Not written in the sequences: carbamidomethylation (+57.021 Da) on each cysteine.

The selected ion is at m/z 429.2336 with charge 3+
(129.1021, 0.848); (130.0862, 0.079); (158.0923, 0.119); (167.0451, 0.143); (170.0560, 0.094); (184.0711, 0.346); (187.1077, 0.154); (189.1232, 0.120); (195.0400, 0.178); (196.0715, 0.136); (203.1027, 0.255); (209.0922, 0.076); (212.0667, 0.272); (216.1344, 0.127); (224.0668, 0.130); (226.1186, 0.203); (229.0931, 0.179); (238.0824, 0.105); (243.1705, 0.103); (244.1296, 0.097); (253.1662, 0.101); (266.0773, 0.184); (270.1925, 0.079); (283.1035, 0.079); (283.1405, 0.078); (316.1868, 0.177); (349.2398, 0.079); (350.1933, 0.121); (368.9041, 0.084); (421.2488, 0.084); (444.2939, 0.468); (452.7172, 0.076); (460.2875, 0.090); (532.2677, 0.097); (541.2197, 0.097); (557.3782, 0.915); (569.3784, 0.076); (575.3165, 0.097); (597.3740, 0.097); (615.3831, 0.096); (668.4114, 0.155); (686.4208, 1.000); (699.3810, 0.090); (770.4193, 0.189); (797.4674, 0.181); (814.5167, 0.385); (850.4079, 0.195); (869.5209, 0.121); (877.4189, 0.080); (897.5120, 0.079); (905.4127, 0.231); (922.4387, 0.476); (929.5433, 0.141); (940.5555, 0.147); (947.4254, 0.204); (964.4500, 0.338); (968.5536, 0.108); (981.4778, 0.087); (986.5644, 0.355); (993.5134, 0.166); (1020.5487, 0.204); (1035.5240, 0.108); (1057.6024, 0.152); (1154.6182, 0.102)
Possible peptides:
1. NNAGDKEIRVVA 0.99
Monoisotopic mass: 1284.6786 Da
Precursor error: +0.3 ppm
Matched intensity: 37%
Peptide ends: one end was not made by the enzyme
Matched peaks:
(129.1021, 0.848) [?]; (130.0862, 0.079) [?]; (158.0923, 0.119) [?]; (167.0451, 0.143) [?]; (170.0560, 0.094) [?]; (184.0711, 0.346) [?]; (187.1077, 0.154) [?]; (189.1232, 0.120) [y2]; (195.0400, 0.178) [?]; (196.0715, 0.136) [?]; (203.1027, 0.255) [?]; (209.0922, 0.076) [?]; (212.0667, 0.272) [b2-NH3]; (216.1344, 0.127) [?]; (224.0668, 0.130) [?]; (226.1186, 0.203) [?]; (229.0931, 0.179) [b2]; (238.0824, 0.105) [?]; (243.1705, 0.103) [?]; (244.1296, 0.097) [?]; (253.1662, 0.101) [?]; (266.0773, 0.184) [?]; (270.1925, 0.079) [?]; (283.1035, 0.079) [b3-NH3]; (283.1405, 0.078) [?]; (316.1868, 0.177) [?]; (349.2398, 0.079) [?]; (350.1933, 0.121) [?]; (368.9041, 0.084) [?]; (421.2488, 0.084) [?]; (444.2939, 0.468) [y4]; (452.7172, 0.076) [?]; (460.2875, 0.090) [?]; (532.2677, 0.097) [?]; (541.2197, 0.097) [?]; (557.3782, 0.915) [y5]; (569.3784, 0.076) [?]; (575.3165, 0.097) [?]; (597.3740, 0.097) [?]; (615.3831, 0.096) [?]; (668.4114, 0.155) [y6-H2O]; (686.4208, 1.000) [y6]; (699.3810, 0.090) [?]; (770.4193, 0.189) [?]; (797.4674, 0.181) [?]; (814.5167, 0.385) [y7]; (850.4079, 0.195) [?]; (869.5209, 0.121) [?]; (877.4189, 0.080) [?]; (897.5120, 0.079) [?]; (905.4127, 0.231) [?]; (922.4387, 0.476) [?]; (929.5433, 0.141) [y8]; (940.5555, 0.147) [?]; (947.4254, 0.204) [?]; (964.4500, 0.338) [?]; (968.5536, 0.108) [y9-H2O]; (981.4778, 0.087) [b9-NH3]; (986.5644, 0.355) [y9]; (993.5134, 0.166) [?]; (1020.5487, 0.204) [?]; (1035.5240, 0.108) [?]; (1057.6024, 0.152) [y10]; (1154.6182, 0.102) [y11-NH3]

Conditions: The specimen is from Caenorhabditis elegans. Experimental condition: strain: syp-4::ha(ie29); gfp::cosa-1(meIs8); genotype: HA-tagged SYP-4, GFP-tagged COSA-1; material: meiotic nuclei from germline; time: young adult (48 hours after L1); medium: peptone-enriched nematode growth medium with E. coli OP50; treatment: bait: anti-HA antibody (SYP-4::HA); extract: anti-HA immunoprecipitation, in-gel digestion. The proteins underwent chymotrypsin digestion.